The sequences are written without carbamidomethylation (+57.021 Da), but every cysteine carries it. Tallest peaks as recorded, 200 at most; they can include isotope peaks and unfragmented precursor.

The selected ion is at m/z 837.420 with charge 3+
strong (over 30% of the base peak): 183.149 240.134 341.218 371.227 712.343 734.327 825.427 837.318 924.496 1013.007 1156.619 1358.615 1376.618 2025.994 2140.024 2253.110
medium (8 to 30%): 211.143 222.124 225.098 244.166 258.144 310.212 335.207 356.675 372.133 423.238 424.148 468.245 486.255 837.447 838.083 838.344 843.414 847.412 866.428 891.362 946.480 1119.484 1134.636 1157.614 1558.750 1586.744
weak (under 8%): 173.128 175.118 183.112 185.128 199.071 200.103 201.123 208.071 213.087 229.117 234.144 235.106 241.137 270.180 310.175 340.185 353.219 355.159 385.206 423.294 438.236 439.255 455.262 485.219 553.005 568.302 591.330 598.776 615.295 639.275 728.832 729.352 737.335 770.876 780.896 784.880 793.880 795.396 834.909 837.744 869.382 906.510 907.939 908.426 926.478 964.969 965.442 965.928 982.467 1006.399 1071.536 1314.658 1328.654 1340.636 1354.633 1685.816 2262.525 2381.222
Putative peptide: EKIDPLEVEEGDPIVLPCNPPK, carrying a sodium ion in place of a proton (+21.982 Da) at an undetermined site
ID confidence: 90%
Alternative assignments: none found
From protein: Neural cell adhesion molecule L1-like protein (CHL1, O00533)
Measured neutral mass: 2509.238 Da
Matched peaks: 183.15 (PL-CO internal), 201.12 (ID-CO internal), 211.14 (PL internal), 213.09 (DP internal), 229.12 (ID internal), 240.13 (b2-H2O), 241.14 (b2-H2O M+1), 244.17 (y2), 258.14 (b2), 310.21 (PIV internal), 340.19 (b6-NH3++), 341.22 (y3), 353.22 (b3-H2O), 356.68 (y6++), 371.23 (b3), 372.13 (PCN internal), 423.29 (PIVL internal), 438.24 (y4-NH3), 439.26 (IDPL internal), 455.26 (y4), 468.25 (b4-H2O), 485.22 (LPCN internal), 486.26 (b4), 615.30 (y5), 712.34 (y6), 728.83 (b13-NH3++), 729.35 (y13++), 737.34 (b13++), 784.88 (b14-H2O++), 793.88 (b14++), 825.43 (b7), 834.91 (b15-NH3++), 843.41 (b15++), 907.94 (y16++), 924.50 (b8), 1013.01 (y18++), 1134.64 (y10), 1328.65 (y12), 1358.62 (b12-H2O), 1376.62 (b12), 1558.75 (a14), 1586.74 (b14), 1685.82 (b15), 2140.02 (y19), 2253.11 (y20), 2381.22 (y21)

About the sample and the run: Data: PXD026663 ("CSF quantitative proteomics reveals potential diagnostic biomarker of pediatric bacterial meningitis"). Organism: Homo sapiens. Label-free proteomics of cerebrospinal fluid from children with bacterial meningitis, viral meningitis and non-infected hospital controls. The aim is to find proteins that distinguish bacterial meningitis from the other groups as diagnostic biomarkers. The sample: material: cerebrospinal fluid. Proteolysis was carried out with trypsin. The instrument in this experiment was Q Exactive. These are deconvoluted peaks, so an ion of higher charge, the precursor included, can appear at its 1+ m/z.